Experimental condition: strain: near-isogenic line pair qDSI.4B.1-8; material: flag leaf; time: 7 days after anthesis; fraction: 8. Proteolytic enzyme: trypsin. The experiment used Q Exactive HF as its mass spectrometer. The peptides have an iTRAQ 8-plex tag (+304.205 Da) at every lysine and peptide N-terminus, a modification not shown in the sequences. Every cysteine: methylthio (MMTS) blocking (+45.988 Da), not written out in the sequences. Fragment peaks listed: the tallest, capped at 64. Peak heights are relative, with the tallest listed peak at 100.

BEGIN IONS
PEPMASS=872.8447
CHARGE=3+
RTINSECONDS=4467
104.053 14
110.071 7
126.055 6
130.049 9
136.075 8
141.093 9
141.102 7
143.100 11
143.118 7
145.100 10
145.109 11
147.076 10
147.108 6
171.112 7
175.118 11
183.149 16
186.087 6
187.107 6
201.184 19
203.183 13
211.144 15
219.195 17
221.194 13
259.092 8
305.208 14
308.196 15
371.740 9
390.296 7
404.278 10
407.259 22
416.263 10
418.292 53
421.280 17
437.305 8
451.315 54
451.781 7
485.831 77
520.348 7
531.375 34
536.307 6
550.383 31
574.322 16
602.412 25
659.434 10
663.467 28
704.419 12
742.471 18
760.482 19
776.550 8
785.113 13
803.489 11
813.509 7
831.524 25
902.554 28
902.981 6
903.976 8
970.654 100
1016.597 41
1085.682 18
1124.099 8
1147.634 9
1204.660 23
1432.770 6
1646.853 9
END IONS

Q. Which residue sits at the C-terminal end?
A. K, that is, lysine.

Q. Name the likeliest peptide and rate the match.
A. {"IIAGTAANMGIDVDPPILVK": "very strong"}

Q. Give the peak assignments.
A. imm M (104.053); int. GI-CO (143.118); int. GI (171.112); int. PI-CO (183.149); int. AN (186.087); int. PI (211.144); int. PPI (308.196); a_1 (390.296); b_1 (418.292); int. PPIL (421.280); y_5++ (437.305); y_1 (451.315); y_6++ (485.831); int. PPILV (520.348); b_2 (531.375); y_2 (550.383); b_3 (602.412); b_4 (659.434); y_3 (663.467); b_5-H2O (742.471); b_5 (760.482); y_4 (776.550); b_6-H2O (813.509); b_6 (831.524); b_7 (902.554); y_6 (970.654); b_8 (1016.597); y_7 (1085.682); b_9 (1147.634); b_10 (1204.660); b_12 (1432.770); b_14 (1646.853)

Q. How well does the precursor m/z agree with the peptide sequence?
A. That is an error of -2.3 ppm, since the calculated m/z is 872.8467.

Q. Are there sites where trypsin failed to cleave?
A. None were missed.

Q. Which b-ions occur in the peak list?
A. b1, b2, b3, b4, b5, b6, b7, b8, b9, b10, b12 and b14.